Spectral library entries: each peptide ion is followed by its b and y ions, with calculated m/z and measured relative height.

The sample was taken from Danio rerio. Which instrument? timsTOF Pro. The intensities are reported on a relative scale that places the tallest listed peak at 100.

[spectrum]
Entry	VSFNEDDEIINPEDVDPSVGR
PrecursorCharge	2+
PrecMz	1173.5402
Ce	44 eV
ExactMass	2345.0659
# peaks
(418.241,65) (y4)
(515.294,71) (y5)
(630.321,45) (y6)
(692.289,100) (b6)
(729.389,58) (y7)
(807.316,84) (b7)
(844.416,45) (y8)
(936.358,16) (b8)
(1070.511,87) (y10)
(1162.526,16) (b10)
(1184.554,100) (y11)
(1276.569,38) (b11)

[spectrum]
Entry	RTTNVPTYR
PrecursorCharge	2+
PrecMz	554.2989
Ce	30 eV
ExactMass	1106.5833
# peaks
(258.156,40) (b2)
(338.182,27) (y2)
(359.204,87) (b3)
(439.230,12) (y3)
(473.247,76) (b4)
(536.283,100) (y4)
(572.315,41) (b5)
(635.351,24) (y5)
(749.394,30) (y6)
(770.416,29) (b7)
(850.442,25) (y7)
(933.479,20) (b8)
(951.489,53) (y8)

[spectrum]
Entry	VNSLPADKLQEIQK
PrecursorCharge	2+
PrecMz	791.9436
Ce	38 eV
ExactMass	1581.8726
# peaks
(214.119,16) (b2)
(275.171,16) (y2)
(301.151,100) (b3)
(388.255,10) (y3)
(414.235,32) (b4)
(517.298,15) (y4)
(582.325,15) (b6)
(645.357,26) (y5)
(697.352,15) (b7)
(758.441,20) (y6)
(886.536,13) (y7)
(938.531,5) (b9)
(1001.563,6) (y8)
(1066.589,23) (b10)
(1072.600,7) (y9)
(1169.652,27) (y10)
(1195.632,6) (b11)

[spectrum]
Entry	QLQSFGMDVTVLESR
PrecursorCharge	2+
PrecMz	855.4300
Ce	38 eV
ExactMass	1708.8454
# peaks
(242.150,39) (b2)
(262.151,29) (y2)
(370.208,61) (b3)
(391.194,91) (y3)
(457.241,34) (b4)
(504.278,100) (y4)
(603.346,35) (y5)
(604.309,26) (b5)
(661.330,20) (b6)
(704.394,61) (y6)
(792.371,9) (b7)
(803.462,52) (y7)
(907.398,57) (b8)
(918.489,53) (y8)
(1006.466,26) (b9)
(1049.530,9) (y9)
(1106.551,35) (y10)
(1107.514,9) (b10)
(1253.620,20) (y11)
(1340.651,8) (y12)
(1448.709,10) (b13)
(1468.710,19) (y13)

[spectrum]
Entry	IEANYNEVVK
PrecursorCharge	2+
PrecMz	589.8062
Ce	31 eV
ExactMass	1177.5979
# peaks
(243.134,49) (b2)
(246.181,33) (y2)
(314.171,53) (b3)
(345.250,52) (y3)
(428.214,41) (b4)
(474.292,100) (y4)
(588.335,80) (y5)
(591.277,64) (b5)
(705.320,24) (b6)
(751.398,64) (y6)
(865.441,59) (y7)
(933.431,25) (b8)
(936.479,46) (y8)
(1065.521,56) (y9)

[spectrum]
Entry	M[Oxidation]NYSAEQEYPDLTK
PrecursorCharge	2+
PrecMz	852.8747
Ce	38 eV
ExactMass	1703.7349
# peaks
(248.160,95) (y2)
(262.086,100) (b2)
(361.245,94) (y3)
(425.149,62) (b3)
(476.271,75) (y4)
(512.181,23) (b4)
(573.324,100) (y5)
(583.218,74) (b5)
(712.261,98) (b6)
(736.388,72) (y6)
(840.319,15) (b7)
(865.430,63) (y7)
(969.362,43) (b8)
(993.489,32) (y8)
(1122.531,35) (y9)
(1132.425,37) (b9)
(1193.568,14) (y10)
(1280.600,51) (y11)
(1443.664,32) (y12)

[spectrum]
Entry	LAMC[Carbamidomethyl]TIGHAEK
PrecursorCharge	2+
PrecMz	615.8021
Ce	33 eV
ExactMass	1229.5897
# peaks
(276.155,5) (y2)
(316.169,7) (b3)
(347.193,31) (y3)
(476.200,6) (b4)
(484.251,34) (y4)
(541.273,90) (y5)
(577.247,5) (b5)
(654.357,50) (y6)
(690.331,4) (b6)
(747.353,2) (b7)
(755.405,89) (y7)
(884.412,6) (b8)
(915.435,100) (y8)
(955.449,7) (b9)
(1046.476,22) (y9)
(1084.491,1) (b10)
(1117.513,3) (y10)

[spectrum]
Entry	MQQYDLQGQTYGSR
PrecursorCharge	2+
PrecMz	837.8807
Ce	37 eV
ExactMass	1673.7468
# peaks
(260.106,79) (b2)
(319.172,100) (y3)
(388.165,25) (b3)
(482.236,73) (y4)
(583.283,44) (y5)
(666.255,54) (b5)
(711.342,19) (y6)
(768.363,100) (y7)
(779.339,92) (b6)
(896.422,77) (y8)
(907.398,19) (b7)
(1124.533,21) (y10)
(1287.596,21) (y11)

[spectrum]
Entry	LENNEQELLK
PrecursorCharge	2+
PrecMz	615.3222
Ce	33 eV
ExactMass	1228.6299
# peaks
(243.134,20) (b2)
(260.197,28) (y2)
(357.177,100) (b3)
(373.281,48) (y3)
(502.324,42) (y4)
(600.262,33) (b5)
(630.382,34) (y5)
(728.321,8) (b6)
(759.425,65) (y6)
(873.468,9) (y7)
(987.511,8) (y8)
(1116.553,8) (y9)

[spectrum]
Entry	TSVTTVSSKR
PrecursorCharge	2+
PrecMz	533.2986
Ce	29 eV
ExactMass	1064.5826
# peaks
(288.155,18) (b3)
(303.214,19) (y2)
(389.203,14) (b4)
(390.246,9) (y3)
(477.278,89) (y4)
(490.251,26) (b5)
(576.346,100) (y5)
(677.394,62) (y6)
(778.442,65) (y7)
(877.510,19) (y8)
(964.542,10) (y9)

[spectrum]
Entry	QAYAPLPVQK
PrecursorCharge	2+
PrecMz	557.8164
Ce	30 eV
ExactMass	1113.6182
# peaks
(200.103,16) (b2)
(275.171,57) (y2)
(363.166,68) (b3)
(374.240,23) (y3)
(434.203,40) (b4)
(471.293,100) (y4)
(531.256,12) (b5)
(584.377,55) (y5)
(644.340,6) (b6)
(681.429,72) (y6)
(741.393,34) (b7)
(752.466,7) (y7)
(840.461,22) (b8)
(915.530,27) (y8)
(986.567,17) (y9)

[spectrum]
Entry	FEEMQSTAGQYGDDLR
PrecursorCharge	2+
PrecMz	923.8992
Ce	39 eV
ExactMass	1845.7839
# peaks
(277.118,51) (b2)
(288.203,39) (y2)
(403.230,20) (y3)
(406.161,100) (b3)
(518.257,60) (y4)
(537.201,46) (b4)
(575.278,32) (y5)
(665.260,55) (b5)
(738.342,96) (y6)
(752.292,36) (b6)
(853.340,43) (b7)
(866.400,22) (y7)
(923.422,64) (y8)
(924.377,43) (b8)
(981.398,7) (b9)
(994.459,65) (y9)
(1095.506,47) (y10)
(1109.457,7) (b10)
(1182.539,59) (y11)
(1272.520,15) (b11)
(1310.597,21) (y12)
(1441.638,29) (y13)
(1559.595,30) (b14)

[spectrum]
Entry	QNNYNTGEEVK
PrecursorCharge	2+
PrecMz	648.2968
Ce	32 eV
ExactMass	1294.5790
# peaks
(243.109,9) (b2)
(246.181,35) (y2)
(357.152,10) (b3)
(375.224,9) (y3)
(520.215,47) (b4)
(561.288,50) (y5)
(634.258,20) (b5)
(662.336,100) (y6)
(735.306,39) (b6)
(776.378,59) (y7)
(792.327,44) (b7)
(939.442,40) (y8)
(1050.412,9) (b9)
(1053.485,14) (y9)
(1167.528,39) (y10)